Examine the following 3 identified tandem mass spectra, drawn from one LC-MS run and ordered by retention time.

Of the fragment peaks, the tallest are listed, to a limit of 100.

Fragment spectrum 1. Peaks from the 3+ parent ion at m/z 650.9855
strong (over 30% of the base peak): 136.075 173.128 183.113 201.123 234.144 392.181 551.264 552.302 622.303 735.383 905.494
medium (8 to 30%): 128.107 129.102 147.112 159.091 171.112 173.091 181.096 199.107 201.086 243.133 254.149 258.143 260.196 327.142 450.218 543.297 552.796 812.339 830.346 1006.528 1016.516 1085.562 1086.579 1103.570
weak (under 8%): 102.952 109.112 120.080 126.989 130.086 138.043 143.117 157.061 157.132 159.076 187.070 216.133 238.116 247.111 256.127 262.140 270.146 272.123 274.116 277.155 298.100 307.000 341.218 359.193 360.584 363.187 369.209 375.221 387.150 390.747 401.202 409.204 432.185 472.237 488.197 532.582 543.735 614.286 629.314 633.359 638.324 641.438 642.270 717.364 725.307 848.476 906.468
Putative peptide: VTAEADSSSPTGILATSESK, 0.99
Fragment assignments: 147.112: y1; 234.144: y2; 363.187: y3; 450.218: y4; 551.264: y5; 622.303: y6; 735.383: y7; 848.476: y8; 905.494: y9; 1006.528: y10; 552.302: y11++; 201.123: b2; 401.202: b4; 472.237: b5; 129.102: y1-H2O; 130.086: y1-NH3; 216.133: y2-H2O; 173.091: y3-H2O++; 717.364: y7-H2O; 359.193: y7-H2O++; 1086.579: y11-NH3; 543.297: y11-H2O++; 183.113: b2-H2O; 254.149: b3-H2O; 830.346: b9-H2O; 173.128: a2; 143.117: internal GI-CO; 159.076: internal TG; 171.112: internal GI; 181.096: internal PT-H2O; 187.070: internal AD; 199.107: internal PT; 201.086: internal AE; 238.116: internal PTG-H2O; 256.127: internal PTG; 272.123: internal AEA; 369.209: internal PTGI; 387.150: internal AEAD

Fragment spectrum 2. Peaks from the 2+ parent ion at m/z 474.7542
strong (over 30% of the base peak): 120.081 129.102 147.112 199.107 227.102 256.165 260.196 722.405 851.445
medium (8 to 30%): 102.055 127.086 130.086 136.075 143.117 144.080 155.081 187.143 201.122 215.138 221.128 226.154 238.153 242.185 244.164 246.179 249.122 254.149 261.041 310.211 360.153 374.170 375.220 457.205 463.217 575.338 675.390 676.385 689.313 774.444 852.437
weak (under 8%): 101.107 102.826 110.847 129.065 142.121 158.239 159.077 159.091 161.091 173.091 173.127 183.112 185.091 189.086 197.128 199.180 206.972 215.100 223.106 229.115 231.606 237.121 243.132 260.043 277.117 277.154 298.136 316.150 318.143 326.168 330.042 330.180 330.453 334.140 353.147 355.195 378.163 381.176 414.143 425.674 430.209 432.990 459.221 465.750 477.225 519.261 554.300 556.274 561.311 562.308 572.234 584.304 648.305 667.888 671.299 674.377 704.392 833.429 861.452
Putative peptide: PEFTVDLK, 0.99
Fragment assignments: 147.112: y1; 260.196: y2; 375.220: y3; 575.338: y5; 722.405: y6; 851.445: y7; 227.102: b2; 374.170: b3; 689.313: b6; 129.102: y1-H2O; 130.086: y1-NH3; 242.185: y2-H2O; 704.392: y6-H2O; 457.205: b4-H2O; 556.274: b5-H2O; 671.299: b6-H2O; 199.107: a2; 465.750: p-H2O++; 173.127: internal TV-CO; 183.112: internal TV-H2O; 201.122: internal TV; 215.100: internal VD; 221.128: internal FT-CO; 229.115: internal DL; 249.122: internal FT; 277.117: internal EF; 316.150: internal TVD; 360.153: internal EFT-H2O; 378.163: internal EFT; 463.217: internal FTVD; 101.107: imm. K; 102.055: imm. E; 120.081: imm. F

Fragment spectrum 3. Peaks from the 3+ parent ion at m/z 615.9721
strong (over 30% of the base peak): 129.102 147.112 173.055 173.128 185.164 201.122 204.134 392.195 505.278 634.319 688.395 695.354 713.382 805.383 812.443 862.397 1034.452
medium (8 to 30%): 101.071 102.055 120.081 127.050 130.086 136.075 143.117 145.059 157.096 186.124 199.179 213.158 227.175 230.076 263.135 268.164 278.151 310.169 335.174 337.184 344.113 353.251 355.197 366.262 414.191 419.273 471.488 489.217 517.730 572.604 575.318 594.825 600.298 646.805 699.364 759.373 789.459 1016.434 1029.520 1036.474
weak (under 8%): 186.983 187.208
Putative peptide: IPGISSTGVGDGGNELGMGK, 0.98
Fragment assignments: 147.112: y1; 204.134: y2; 335.174: y3; 392.195: y4; 505.278: y5; 634.319: y6; 805.383: y8; 862.397: y9; 489.217: y10++; 1034.452: y11; 517.730: y11++; 268.164: b3; 713.382: b8; 812.443: b9; 129.102: y1-H2O; 130.086: y1-NH3; 186.124: y2-H2O; 1016.434: y11-H2O; 145.059: internal GD-CO; 157.096: internal GV; 173.055: internal GD; 173.128: internal IS-CO; 201.122: internal IS; 230.076: internal GDG; 355.197: internal PGIS; 102.055: imm. E

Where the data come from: Sampled organism(s): Homo sapiens. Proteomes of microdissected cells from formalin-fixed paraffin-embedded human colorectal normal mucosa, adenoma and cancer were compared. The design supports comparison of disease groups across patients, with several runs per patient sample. Experimental condition: material: colorectal tissue, microdissected cells (FFPE); clinical group: normal mucosa. Proteolysis was carried out with trypsin. The technique used to fragment the peptides was HCD.